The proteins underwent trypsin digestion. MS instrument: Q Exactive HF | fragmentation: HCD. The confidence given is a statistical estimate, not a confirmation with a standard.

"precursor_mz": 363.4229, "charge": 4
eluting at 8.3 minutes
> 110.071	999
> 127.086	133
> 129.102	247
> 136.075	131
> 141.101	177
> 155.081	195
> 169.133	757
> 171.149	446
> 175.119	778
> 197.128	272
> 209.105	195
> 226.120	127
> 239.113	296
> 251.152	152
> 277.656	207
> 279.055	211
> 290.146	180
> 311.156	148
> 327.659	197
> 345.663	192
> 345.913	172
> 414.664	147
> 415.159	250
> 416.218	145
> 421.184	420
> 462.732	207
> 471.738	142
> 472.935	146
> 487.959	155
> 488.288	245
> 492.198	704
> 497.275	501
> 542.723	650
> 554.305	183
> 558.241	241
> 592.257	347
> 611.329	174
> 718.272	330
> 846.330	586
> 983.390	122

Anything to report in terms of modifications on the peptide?
Yes. On the peptide: carbamidomethylation on C8.

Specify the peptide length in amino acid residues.
Length: 12 residues.

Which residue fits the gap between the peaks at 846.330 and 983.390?
Gap of 137.060 observed, consistent with residue mass 137.059 for histidine (H).

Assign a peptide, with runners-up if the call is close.
APVVTHQC[Carbamidomethyl]HMDR
Match probability: 99%

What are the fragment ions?
175.12 (y1); 290.15 (y2); 421.18 (y3); 558.24 (y4); 718.27 (y5); 846.33 (y6); 983.39 (y7); 492.20 (y7^2+); 542.72 (y8^2+); 592.26 (y9^2+); 345.66 (y11^4+); 414.66 (y6-H2O^2+); 415.16 (y6-NH3^2+); 141.10 (a2); 169.13 (internal PV-CO); 197.13 (internal PV); 239.11 (internal TH); 110.07 (Imm-H); 345.91 (y11^4+ iso1)